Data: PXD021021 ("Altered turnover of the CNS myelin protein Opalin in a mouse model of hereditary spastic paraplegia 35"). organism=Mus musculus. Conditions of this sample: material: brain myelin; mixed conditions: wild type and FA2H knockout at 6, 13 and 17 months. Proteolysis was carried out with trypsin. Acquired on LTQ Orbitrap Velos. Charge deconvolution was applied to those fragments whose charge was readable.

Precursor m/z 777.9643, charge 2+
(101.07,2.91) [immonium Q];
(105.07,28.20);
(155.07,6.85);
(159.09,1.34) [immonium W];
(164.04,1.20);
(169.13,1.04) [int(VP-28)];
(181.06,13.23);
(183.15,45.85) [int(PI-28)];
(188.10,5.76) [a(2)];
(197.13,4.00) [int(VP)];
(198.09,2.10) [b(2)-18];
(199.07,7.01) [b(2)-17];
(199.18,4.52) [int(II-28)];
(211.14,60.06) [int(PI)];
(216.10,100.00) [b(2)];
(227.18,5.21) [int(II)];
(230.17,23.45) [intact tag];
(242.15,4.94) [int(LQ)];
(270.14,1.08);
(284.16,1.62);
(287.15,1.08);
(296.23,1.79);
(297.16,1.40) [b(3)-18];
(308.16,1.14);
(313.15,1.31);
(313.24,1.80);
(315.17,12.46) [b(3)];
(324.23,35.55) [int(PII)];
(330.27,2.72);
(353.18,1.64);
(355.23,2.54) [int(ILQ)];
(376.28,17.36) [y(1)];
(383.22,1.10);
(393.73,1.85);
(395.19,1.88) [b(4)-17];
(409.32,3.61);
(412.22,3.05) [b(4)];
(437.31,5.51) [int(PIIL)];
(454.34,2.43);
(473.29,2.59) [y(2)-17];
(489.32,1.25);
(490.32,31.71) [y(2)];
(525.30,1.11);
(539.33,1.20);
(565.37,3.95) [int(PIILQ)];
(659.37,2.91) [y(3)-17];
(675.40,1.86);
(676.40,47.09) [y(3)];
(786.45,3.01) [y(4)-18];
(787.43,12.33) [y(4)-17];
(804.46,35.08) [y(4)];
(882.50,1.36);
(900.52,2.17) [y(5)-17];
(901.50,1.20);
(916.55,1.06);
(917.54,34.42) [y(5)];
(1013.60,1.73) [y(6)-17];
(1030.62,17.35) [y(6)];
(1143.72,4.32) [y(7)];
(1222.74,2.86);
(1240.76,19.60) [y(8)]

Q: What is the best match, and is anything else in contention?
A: SQVPIILQWNK[TMT6plex] (prob. 0.99)